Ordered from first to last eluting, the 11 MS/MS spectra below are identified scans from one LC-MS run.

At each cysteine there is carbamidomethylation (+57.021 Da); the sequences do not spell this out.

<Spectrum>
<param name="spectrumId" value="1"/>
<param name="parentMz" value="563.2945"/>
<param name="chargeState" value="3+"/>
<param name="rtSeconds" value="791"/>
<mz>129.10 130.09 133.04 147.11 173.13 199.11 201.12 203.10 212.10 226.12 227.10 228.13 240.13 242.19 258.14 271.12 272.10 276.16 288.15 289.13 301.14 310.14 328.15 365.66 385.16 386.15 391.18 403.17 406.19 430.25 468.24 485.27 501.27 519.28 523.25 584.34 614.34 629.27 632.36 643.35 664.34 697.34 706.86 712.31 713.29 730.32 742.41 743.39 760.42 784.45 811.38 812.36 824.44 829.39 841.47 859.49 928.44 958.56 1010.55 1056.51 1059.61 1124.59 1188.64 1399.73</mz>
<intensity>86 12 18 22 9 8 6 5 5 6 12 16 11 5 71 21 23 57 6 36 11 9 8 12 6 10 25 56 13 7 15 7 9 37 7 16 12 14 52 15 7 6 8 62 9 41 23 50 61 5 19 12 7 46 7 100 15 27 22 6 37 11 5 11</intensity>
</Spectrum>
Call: CKNPETVVQIKDEK 99%
Matched peaks: 129.10 is y1-18, 130.09 is y1-17, 133.04 is a1, 147.11 is y1, 173.13 is TV-28 internal, 199.11 is PE-28 internal, 201.12 is TV internal, 212.10 is NP internal, 227.10 is PE internal, 228.13 is VQ internal, 242.19 is IK internal, 258.14 is y2-18, 271.12 is b2-18, 272.10 is b2-17, 276.16 is y2, 289.13 is b2, 310.14 is PET-18 internal, 328.15 is PET internal, 365.66 is b6^2, 385.16 is b3-18, 386.15 is b3-17, 391.18 is y3, 403.17 is b3, 406.19 is b7-18^2, 430.25 is y7^2, 485.27 is QIKD internal, 501.27 is y4-18, 519.28 is y4, 629.27 is b5, 632.36 is y5, 643.35 is y11^2, 706.86 is b12^2, 712.31 is b6-18, 713.29 is b6-17, 730.32 is b6, 742.41 is y6-18, 743.39 is y6-17, 760.42 is y6, 811.38 is b7-18, 812.36 is b7-17, 829.39 is b7, 841.47 is y7-18, 859.49 is y7, 958.56 is y8, 1056.51 is b9, 1059.61 is y9, 1188.64 is y10, 1399.73 is y12

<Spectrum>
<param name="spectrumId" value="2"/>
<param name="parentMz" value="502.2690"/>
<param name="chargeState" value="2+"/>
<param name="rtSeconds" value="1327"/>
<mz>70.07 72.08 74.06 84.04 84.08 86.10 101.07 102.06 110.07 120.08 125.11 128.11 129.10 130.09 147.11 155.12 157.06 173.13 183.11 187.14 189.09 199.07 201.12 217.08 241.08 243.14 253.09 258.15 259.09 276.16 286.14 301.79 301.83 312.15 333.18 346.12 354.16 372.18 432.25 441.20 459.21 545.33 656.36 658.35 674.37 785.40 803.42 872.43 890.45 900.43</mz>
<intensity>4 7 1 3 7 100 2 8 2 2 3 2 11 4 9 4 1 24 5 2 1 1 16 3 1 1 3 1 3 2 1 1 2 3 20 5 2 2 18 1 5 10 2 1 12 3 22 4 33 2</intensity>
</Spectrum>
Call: LSEEIVGEK 99%
Matched peaks: 72.08 is immonium V, 84.04 is immonium E-18, 84.08 is immonium K-17, 86.10 is immonium L/I, 102.06 is immonium E, 129.10 is y1-18, 130.09 is y1-17, 147.11 is y1, 173.13 is a2, 183.11 is b2-18, 189.09 is SE-28 internal, 199.07 is SE-18 internal, 201.12 is b2, 217.08 is SE internal, 241.08 is EE-18 internal, 243.14 is EI internal, 258.15 is y2-18, 259.09 is EE internal, 276.16 is y2, 286.14 is VGE internal, 312.15 is b3-18, 333.18 is y3, 346.12 is SEE internal, 354.16 is EEI-18 internal, 372.18 is EEI internal, 432.25 is y4, 441.20 is b4-18, 459.21 is b4, 545.33 is y5, 656.36 is y6-18, 674.37 is y6, 785.40 is y7-18, 803.42 is y7, 872.43 is y8-18, 890.45 is y8

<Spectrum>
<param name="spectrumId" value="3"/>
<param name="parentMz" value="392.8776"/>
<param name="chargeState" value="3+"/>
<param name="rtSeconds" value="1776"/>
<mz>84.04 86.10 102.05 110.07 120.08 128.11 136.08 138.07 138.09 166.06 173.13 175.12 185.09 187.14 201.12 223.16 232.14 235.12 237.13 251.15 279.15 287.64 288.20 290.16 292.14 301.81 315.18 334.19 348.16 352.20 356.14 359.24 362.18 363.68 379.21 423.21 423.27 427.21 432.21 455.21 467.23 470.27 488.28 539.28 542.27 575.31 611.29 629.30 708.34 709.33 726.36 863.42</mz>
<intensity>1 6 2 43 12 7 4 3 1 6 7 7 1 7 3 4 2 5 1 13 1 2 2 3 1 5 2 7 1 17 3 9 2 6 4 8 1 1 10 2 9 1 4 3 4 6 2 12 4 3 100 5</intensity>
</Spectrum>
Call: VTLHPSYFGR 99%
Matched peaks: 86.10 is immonium L/I, 110.07 is immonium H, 120.08 is immonium F, 136.08 is immonium Y, 173.13 is a2, 175.12 is y1, 185.09 is PS internal, 201.12 is b2, 223.16 is LH-28 internal, 232.14 is y2, 235.12 is HP internal, 251.15 is LH internal, 334.19 is TLH-18 internal, 348.16 is PSY internal, 352.20 is TLH internal, 362.18 is y3-17, 363.68 is y6^2, 379.21 is y3, 423.21 is y7-18^2, 432.21 is y7^2, 539.28 is y9^2, 542.27 is y4, 611.29 is y5-18, 629.30 is y5, 708.34 is y6-18, 709.33 is y6-17, 726.36 is y6, 863.42 is y7
Further peaks fit a co-eluting peptide: AM[+15.9949]HVFSEALR, 3+, precursor 392.87. Ions: 288.20 is y2, 356.14 is b3, 359.24 is y3, 455.21 is b4, 488.28 is y4, 575.31 is y5

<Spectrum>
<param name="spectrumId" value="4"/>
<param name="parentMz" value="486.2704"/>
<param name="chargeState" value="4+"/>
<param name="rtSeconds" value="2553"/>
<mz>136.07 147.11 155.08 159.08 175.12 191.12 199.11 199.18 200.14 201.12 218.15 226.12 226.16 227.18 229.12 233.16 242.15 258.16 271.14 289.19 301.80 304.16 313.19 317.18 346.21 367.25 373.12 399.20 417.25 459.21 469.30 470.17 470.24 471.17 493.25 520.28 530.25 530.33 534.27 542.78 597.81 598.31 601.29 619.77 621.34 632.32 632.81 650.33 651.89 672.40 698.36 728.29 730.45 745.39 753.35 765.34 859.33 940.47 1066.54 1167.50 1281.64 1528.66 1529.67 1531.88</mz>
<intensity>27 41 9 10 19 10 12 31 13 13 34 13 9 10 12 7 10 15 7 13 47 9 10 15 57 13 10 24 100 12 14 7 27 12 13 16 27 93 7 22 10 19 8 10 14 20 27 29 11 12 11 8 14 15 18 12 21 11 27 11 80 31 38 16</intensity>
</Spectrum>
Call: QM[+15.9949]DKRPNVVQSLLAGAAK 99%
Matched peaks: 147.11 is y1, 199.18 is LL-28 internal, 200.14 is y2-18, 201.12 is y2-17, 218.15 is y2, 227.18 is LL internal, 242.15 is LAG internal, 271.14 is AGAA internal, 289.19 is y3, 313.19 is NVV internal, 346.21 is y4, 373.12 is b3-18, 417.25 is y5, 493.25 is b8^2, 530.33 is y6, 534.27 is b9-17^2, 542.78 is b9^2, 597.81 is b10-18^2, 598.31 is b10-17^2, 650.33 is b11^2, 698.36 is b12-17^2, 730.45 is y8, 1281.64 is b11-18

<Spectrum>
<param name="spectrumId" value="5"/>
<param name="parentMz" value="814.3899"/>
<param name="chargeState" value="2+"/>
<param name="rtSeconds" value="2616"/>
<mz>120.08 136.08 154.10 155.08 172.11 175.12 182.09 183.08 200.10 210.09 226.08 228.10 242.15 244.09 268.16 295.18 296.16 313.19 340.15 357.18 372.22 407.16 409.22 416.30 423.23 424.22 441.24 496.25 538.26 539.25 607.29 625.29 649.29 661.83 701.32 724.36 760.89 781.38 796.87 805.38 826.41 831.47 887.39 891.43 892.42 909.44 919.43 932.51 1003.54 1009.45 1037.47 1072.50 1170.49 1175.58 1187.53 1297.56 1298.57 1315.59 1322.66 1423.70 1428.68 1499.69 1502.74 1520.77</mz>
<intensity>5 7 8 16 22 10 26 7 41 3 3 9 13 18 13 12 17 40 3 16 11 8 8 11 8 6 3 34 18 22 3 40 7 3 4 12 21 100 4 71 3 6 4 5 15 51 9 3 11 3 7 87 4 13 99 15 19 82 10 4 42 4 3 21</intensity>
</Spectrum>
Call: QAIQDYQGVESSFR 99%
Matched peaks: 120.08 is immonium F, 136.08 is immonium Y, 172.11 is a2, 175.12 is y1, 182.09 is b2-18, 183.08 is b2-17, 200.10 is b2, 242.15 is IQ internal, 244.09 is QD internal, 295.18 is b3-18, 296.16 is b3-17, 313.19 is b3, 357.18 is IQD internal, 407.16 is QDY internal, 409.22 is y3, 423.23 is b4-18, 424.22 is b4-17, 441.24 is b4, 496.25 is y4, 538.26 is b5-18, 539.25 is b5-17, 607.29 is y5-18, 625.29 is y5, 649.29 is y11-18^2, 701.32 is b6-18, 724.36 is y6, 781.38 is y7, 805.38 is p-18^2, 887.39 is b8-17, 891.43 is y8-18, 892.42 is y8-17, 909.44 is y8, 1072.50 is y9, 1187.53 is y10, 1298.57 is y11-17, 1315.59 is y11, 1428.68 is y12

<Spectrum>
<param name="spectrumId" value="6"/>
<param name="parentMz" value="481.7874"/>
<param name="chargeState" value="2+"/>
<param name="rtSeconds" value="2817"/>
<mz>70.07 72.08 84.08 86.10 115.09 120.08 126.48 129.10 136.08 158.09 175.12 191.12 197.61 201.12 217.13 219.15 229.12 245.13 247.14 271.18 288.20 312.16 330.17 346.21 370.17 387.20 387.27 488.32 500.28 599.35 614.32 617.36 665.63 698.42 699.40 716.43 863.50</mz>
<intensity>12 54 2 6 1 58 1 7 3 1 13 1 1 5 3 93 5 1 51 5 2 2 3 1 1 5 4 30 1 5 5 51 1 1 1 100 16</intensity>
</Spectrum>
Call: VFVETVLR 99%
Matched peaks: 72.08 is immonium V, 86.10 is immonium L/I, 120.08 is immonium F, 158.09 is y1-17, 175.12 is y1, 201.12 is TV internal, 219.15 is a2, 229.12 is VE internal, 247.14 is b2, 271.18 is y2-17, 288.20 is y2, 312.16 is VET-18 internal, 330.17 is VET internal, 346.21 is b3, 387.27 is y3, 488.32 is y4, 599.35 is y5-18, 617.36 is y5, 698.42 is y6-18, 699.40 is y6-17, 716.43 is y6, 863.50 is y7

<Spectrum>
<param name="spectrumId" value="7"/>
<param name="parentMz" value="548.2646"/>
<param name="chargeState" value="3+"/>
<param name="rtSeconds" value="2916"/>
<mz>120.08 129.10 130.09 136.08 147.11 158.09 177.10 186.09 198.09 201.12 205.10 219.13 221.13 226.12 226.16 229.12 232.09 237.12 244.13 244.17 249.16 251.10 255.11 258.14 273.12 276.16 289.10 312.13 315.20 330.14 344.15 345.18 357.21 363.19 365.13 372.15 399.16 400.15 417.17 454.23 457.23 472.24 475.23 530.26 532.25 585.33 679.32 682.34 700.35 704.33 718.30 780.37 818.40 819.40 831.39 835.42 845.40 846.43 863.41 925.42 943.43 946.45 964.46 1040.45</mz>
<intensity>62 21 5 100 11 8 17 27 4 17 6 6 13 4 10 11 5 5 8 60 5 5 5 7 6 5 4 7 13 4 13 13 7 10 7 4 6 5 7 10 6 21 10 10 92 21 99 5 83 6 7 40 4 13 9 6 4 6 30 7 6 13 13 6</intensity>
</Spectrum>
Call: KDLDLDYTFGCAPK 99%
Matched peaks: 120.08 is immonium F, 129.10 is y1-18, 130.09 is y1-17, 136.08 is immonium Y, 147.11 is y1, 177.10 is FG-28 internal, 201.12 is DL-28 internal, 205.10 is FG internal, 226.12 is b2-18, 226.16 is y2-18, 229.12 is DL internal, 244.13 is b2, 244.17 is y2, 289.10 is GCA internal, 315.20 is y3, 344.15 is DLD internal, 357.21 is b3, 365.13 is FGC internal, 454.23 is b4-18, 457.23 is y4-18, 472.24 is b4, 475.23 is y4, 532.25 is y5, 585.33 is b5, 679.32 is y6, 682.34 is b6-18, 700.35 is b6, 780.37 is y7, 835.42 is a7, 845.40 is b7-18, 863.41 is b7, 925.42 is y8-18, 943.43 is y8, 946.45 is b8-18, 964.46 is b8, 1040.45 is y9-18

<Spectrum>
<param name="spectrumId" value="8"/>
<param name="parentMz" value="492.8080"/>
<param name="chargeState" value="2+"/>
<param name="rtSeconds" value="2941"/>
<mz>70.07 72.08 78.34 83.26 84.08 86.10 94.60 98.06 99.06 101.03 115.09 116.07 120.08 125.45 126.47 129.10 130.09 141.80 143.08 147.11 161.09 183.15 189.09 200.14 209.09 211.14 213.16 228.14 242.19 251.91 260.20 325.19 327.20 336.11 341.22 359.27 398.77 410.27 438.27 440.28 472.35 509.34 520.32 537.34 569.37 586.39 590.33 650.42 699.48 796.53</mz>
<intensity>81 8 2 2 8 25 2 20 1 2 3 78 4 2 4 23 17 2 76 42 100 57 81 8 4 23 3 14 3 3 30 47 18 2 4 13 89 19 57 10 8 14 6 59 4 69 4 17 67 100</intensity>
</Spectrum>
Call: STPLNIVIK 99%
Matched peaks: 70.07 is immonium P, 72.08 is immonium V, 84.08 is immonium K-17, 86.10 is immonium L/I, 129.10 is y1-18, 130.09 is y1-17, 147.11 is y1, 161.09 is a2, 183.15 is PL-28 internal, 189.09 is b2, 200.14 is LN-28 internal, 211.14 is PL internal, 213.16 is IV internal, 228.14 is LN internal, 260.20 is y2, 325.19 is PLN internal, 327.20 is NIV internal, 341.22 is LNI internal, 359.27 is y3, 398.77 is y7^2, 438.27 is PLNI internal, 440.28 is y8-18^2, 472.35 is y4, 537.34 is PLNIV internal, 569.37 is y5-17, 586.39 is y5, 650.42 is PLNIVI internal, 699.48 is y6, 796.53 is y7

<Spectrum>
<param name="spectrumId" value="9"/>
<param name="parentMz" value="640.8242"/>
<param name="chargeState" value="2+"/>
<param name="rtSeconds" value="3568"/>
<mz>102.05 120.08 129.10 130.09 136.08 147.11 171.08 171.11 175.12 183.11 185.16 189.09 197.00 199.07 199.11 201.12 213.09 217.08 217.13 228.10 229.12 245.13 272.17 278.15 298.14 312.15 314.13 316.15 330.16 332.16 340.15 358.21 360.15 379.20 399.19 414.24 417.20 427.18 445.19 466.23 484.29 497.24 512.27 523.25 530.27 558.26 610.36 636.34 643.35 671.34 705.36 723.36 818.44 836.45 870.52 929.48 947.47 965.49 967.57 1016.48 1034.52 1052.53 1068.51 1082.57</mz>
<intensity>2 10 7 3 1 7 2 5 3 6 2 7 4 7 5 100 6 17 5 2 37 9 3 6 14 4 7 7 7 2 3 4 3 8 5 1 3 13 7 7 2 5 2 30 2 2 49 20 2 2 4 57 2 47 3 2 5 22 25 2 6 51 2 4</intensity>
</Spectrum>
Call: DLSELSLGSTMK 99%
Matched peaks: 102.05 is immonium E, 129.10 is y1-18, 130.09 is y1-17, 147.11 is y1, 171.08 is ST-18 internal, 171.11 is LG internal, 189.09 is ST internal, 199.07 is SE-18 internal, 201.12 is a2, 217.08 is SE internal, 229.12 is b2, 278.15 is y2, 298.14 is b3-18, 312.15 is LSE-18 internal, 316.15 is b3, 330.16 is LSE internal, 379.20 is y3, 417.20 is a4, 427.18 is b4-18, 445.19 is b4, 466.23 is y4, 523.25 is y5, 636.34 is y6, 705.36 is y7-18, 723.36 is y7, 818.44 is y8-18, 836.45 is y8, 965.49 is y9, 1034.52 is y10-18, 1052.53 is y10
Further peaks fit a co-eluting peptide: TPDPFLPVAPAR, 2+, precursor 640.85. Ions: 175.12 is y1, 199.11 is b2, 314.13 is b3, 414.24 is y4, 610.36 is y6, 671.34 is b6, 870.52 is y8, 967.57 is y9

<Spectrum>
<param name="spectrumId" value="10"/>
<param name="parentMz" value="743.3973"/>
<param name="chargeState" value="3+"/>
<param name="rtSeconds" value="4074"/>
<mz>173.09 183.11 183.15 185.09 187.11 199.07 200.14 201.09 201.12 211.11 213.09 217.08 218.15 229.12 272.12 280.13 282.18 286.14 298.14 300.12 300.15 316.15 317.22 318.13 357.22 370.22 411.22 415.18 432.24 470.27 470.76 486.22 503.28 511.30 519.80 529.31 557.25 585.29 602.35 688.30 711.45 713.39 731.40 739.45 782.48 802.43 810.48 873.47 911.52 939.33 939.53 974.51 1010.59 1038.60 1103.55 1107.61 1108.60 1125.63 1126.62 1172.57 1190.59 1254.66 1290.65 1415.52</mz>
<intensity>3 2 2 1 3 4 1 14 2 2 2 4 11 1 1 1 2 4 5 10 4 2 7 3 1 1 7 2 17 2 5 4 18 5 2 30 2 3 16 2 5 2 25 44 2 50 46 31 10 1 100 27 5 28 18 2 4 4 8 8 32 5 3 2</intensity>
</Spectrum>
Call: RLSATPIAEVSETAAEVADVAK 99%
Matched peaks: 173.09 is AT internal, 187.11 is VS internal, 199.07 is SE-18 internal, 200.14 is y2-18, 201.09 is AE internal, 201.12 is y2-17, 211.11 is EV-18 internal, 217.08 is SE internal, 218.15 is y2, 229.12 is EV internal, 272.12 is AAE internal, 282.18 is PIA internal, 286.14 is VAD internal, 298.14 is EVS-18 internal, 300.12 is SET-18 internal, 300.15 is AEV internal, 316.15 is EVS internal, 317.22 is y3, 318.13 is SET internal, 370.22 is b7^2, 411.22 is PIAE internal, 415.18 is EVAD internal, 432.24 is y4, 470.27 is b9^2, 503.28 is y5, 511.30 is b5-18, 519.80 is b10^2, 529.31 is b5, 602.35 is y6, 711.45 is a7, 713.39 is y7-18, 731.40 is y7, 739.45 is b7, 802.43 is y8, 810.48 is b8, 873.47 is y9, 939.53 is b9, 974.51 is y10, 1038.60 is b10, 1103.55 is y11, 1107.61 is b11-18, 1108.60 is b11-17, 1125.63 is b11, 1172.57 is y12-18, 1190.59 is y12, 1254.66 is b12

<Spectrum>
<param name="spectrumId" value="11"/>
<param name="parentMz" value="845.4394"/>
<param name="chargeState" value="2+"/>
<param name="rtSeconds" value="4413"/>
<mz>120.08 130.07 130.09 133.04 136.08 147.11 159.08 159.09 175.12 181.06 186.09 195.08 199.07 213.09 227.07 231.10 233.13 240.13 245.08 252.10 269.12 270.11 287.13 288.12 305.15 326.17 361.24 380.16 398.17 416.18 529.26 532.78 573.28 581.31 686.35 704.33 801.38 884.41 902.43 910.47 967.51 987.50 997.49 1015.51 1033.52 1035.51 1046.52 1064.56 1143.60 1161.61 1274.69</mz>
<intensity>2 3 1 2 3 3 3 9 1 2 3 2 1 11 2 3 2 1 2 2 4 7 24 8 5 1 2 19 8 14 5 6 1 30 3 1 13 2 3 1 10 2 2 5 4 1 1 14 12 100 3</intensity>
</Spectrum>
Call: [+42.0106]-STGQIPPGGTYLDTLK 99%
Matched peaks: 130.09 is y1-17, 136.08 is immonium Y, 147.11 is y1, 159.08 is TG internal, 186.09 is GQ internal, 213.09 is b2-18, 231.10 is b2, 269.12 is TGQ-18 internal, 270.11 is b3-18, 287.13 is TGQ internal, 288.12 is b3, 361.24 is y3, 398.17 is b4-18, 416.18 is b4, 529.26 is b5, 532.78 is y10^2, 581.31 is y11^2, 910.47 is y8, 967.51 is y9, 1064.56 is y10, 1143.60 is y11-18, 1161.61 is y11, 1274.69 is y12

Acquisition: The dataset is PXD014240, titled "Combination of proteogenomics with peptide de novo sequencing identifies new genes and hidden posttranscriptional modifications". The sample is from Sordaria macrospora. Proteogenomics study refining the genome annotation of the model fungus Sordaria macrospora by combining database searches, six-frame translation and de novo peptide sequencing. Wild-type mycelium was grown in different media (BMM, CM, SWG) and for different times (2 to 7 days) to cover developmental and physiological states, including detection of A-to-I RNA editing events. The peptides result from digestion with trypsin.